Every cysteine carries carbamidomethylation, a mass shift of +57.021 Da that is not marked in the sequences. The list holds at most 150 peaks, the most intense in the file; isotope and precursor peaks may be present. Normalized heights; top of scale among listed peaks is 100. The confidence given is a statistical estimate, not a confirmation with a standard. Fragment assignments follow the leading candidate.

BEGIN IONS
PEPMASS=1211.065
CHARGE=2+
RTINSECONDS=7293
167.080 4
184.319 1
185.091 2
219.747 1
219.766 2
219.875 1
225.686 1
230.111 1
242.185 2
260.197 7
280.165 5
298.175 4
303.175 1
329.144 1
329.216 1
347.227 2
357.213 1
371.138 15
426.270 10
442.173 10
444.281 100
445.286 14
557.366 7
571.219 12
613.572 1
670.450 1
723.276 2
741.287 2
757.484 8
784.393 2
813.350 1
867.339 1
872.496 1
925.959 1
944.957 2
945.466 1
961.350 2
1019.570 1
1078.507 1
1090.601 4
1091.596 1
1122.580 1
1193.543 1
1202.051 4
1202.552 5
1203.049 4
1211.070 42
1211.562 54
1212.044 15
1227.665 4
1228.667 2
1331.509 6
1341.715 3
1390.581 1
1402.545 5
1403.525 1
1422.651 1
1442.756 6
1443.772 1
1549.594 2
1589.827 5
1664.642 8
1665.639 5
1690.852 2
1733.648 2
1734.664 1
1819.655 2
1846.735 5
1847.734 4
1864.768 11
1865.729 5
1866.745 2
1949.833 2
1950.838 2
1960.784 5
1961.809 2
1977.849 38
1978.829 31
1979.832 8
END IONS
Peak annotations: 444.281 y4, 1977.849 b17, 371.138 b3, 445.286 y4+i, 571.219 b5, 1864.768 b16, 442.173 b4, 426.270 y4-H2O, 1664.642 b14, 757.484 y7, 557.366 y5, 260.197 y2, 1331.509 b11, 1442.756 y13, 1960.784 b17-NH3, 1665.639 b14+i, 280.165 internal IPS-H2O, 1202.552 prec-H2O(2+)+i, 1846.735 b16-H2O, 1589.827 y14, 1402.545 b12, 1090.601 y10, 1203.049 prec-H2O(2+)+2i, 1227.665 y11, 1202.051 prec-H2O(2+), 167.080 internal PS-H2O, 1847.734 b16-H2O+i, 298.175 internal IPS, 1341.715 y12, 1949.833 a17, 185.091 internal PS, 1733.648 b15-H2O, 242.185 y2-H2O, 1549.594 b13, 1690.852 y15, 1950.838 a17+i, 1228.667 y11+i, 961.350 b8-H2O, 347.227 y3, 1019.570 y9, 1443.772 y13+i, 925.959 y16(2+), 1734.664 b15-H2O+i, 1091.596 y10+i, 329.144 internal QAE, 867.339 b15-H2O(2+), 872.496 y8, 670.450 y6, 329.216 y3-H2O
Leading candidate: [Gln->pyro-Glu]-QMQAECTFTNHAFDSLIPSLK
Confidence: almost certain, 99%
Alternative assignments: none
PTMs: cyclisation to pyroglutamate on the N-terminus; Bonds covered: 17 of 20; Species: Escherichia coli; Stretches of unproven order: Q1-Q3, L20-K21

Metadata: The study's record names Escherichia coli and Bacillus subtilis subsp. subtilis 6051-HGW. Cell pellets lysed in SDS/DTT buffer at 95 °C, FASP tryptic digestion; 400-800 ng peptides on C18 precolumn and 50 cm PepMap C18 column, 140 min gradient, Q Exactive Plus, MS1 resolution 70,000, data-dependent MS/MS. Experimental condition: strain: K12; material: cells; medium: M9 minimal medium with glucose; treatment: glucose-2-13C labeling; dose: 0% 13C2 glucose (natural abundance). enzyme=trypsin. Fragmentation: HCD; instrument: Q Exactive Plus.